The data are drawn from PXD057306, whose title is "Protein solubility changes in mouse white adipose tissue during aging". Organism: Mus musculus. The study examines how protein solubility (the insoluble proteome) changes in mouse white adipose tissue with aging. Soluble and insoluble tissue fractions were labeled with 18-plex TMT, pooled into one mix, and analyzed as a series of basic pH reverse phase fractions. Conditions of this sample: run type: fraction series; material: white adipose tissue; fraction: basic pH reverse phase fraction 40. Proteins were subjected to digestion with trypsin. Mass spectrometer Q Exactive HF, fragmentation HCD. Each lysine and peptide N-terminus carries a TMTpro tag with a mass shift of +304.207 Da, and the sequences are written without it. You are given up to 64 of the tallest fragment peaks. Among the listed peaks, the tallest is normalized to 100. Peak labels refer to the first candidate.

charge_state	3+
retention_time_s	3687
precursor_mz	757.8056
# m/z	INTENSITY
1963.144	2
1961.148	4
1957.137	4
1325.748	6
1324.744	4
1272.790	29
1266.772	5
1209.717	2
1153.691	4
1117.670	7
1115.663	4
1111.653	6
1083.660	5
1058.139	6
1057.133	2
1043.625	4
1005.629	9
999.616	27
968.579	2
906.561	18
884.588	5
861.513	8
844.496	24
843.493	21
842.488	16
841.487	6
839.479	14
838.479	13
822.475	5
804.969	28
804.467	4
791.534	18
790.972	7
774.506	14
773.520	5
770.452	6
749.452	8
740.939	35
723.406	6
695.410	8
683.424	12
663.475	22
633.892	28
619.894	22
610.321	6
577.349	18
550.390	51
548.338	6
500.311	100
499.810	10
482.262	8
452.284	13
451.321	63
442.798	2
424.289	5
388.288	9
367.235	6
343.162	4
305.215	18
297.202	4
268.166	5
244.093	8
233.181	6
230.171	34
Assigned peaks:
y1 +K	451.32
y2 +V	550.39
y3 +L	663.48
y4 +Q	791.53
y5 +D	906.56
y6 +V	1005.63
y9 +PGL	1272.79
b1 +F	452.28
b2 +K	884.59
b2++	442.80
b3 +D	999.62
b3++	500.31
b5 +PG	1153.69
b5++	577.35
b6 +L	1266.77
b6++	633.89
b7++ +V	683.42
b8++ +D	740.94
b9++ +Q	804.97
b10++ +L	861.51
y4-H2O	773.52
y4-NH3	774.51
a1	424.29
internal-DQ	244.09
internal-PGL	268.17
internal-VDQ	343.16
internal-PGLV	367.24
internal-PGLVD	482.26
internal-KD	548.34
internal-PGLVDQ	610.32
cleaved tag	305.22
First choice: FKDPGLVDQLVK (99%)
Modifications: only the fixed ones; Molecular formula: C87[13C]21H178N18[15N]6O27; Calculated mass: 2270.3820 Da; Explained intensity: 67%; Cleavages seen: 10 of 11; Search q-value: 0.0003; Protein: Serine--tRNA ligase, cytoplasmic (Sars1, P26638); Position in protein: 27-38; Species: Mus musculus; Precursor neutral mass: 2270.395 Da